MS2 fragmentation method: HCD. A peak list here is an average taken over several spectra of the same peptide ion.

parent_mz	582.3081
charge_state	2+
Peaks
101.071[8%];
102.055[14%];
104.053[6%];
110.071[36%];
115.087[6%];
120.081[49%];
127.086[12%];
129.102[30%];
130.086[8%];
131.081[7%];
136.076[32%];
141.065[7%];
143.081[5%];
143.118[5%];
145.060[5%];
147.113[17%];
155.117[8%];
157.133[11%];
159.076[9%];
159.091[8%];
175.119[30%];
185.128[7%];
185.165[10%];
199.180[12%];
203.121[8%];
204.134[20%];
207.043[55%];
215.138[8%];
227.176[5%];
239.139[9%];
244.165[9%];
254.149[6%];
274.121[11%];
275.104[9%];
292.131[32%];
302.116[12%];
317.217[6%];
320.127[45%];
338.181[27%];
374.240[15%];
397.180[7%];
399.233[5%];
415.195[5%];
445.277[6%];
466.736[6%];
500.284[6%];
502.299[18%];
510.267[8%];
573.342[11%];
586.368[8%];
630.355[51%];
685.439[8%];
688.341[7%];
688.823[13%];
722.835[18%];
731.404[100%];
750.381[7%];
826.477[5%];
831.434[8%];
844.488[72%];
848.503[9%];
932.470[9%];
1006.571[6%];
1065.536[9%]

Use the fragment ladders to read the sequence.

With m/z 582.3081 and charge 2+, the precursor has a neutral mass of 1162.602 Da.

y-ion series, C-terminus onward, starting at 19.018 (water plus a proton):
y1 147.113: +128.095 = K
y2 204.134: +57.021 = G
y3 317.217: +113.083 = L/I
y4 374.240: +57.023 = G
y5 445.277: +71.037 = A
y6 502.299: +57.022 = G
y ion 630.355: +128.056 = possibly Q, or A + G (order not shown)
y ion 731.404: +101.049 = T
y ion 844.488: +113.084 = L/I
From the last y ion to the intact peptide (MH+): 319.12 = residues not identified by this step

b series, read from the N-terminus, beginning at a proton (1.007):
b2 207.043: +206.036 = maybe C + C
b3 320.127: +113.084 = L/I

What the steps support is <gap 206.036>LLT<gap 128.056>GAGLGK; they leave the rest open. Read L as L or I.

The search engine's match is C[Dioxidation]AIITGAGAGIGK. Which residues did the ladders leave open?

206.036 Da is C[Dioxidation]A, whose residues add up to 206.036.
128.056 Da is GA, whose residues add up to 128.059.
Peptide mass: 1162.602 Da (calculated).

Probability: 0.99
Peak labels: 731.404: y9, 844.488: y10, 207.043: b2, 630.355: y8, 320.127: b3, 292.131: a3, 129.102: y1-18, 204.134: y2, 502.299: y6, 147.113: y1, 374.240: y4, 199.180: int. II-28, 302.116: b3-18, 157.133: int. AI-28, 159.076: int. TG, 130.086: y1-17, 215.138: int. IT, 185.128: int. AI, 141.065: int. TG-18, 131.081: int. TG-28, 317.217: y3, 445.277: y5, 227.176: int. II, 826.477: y10-18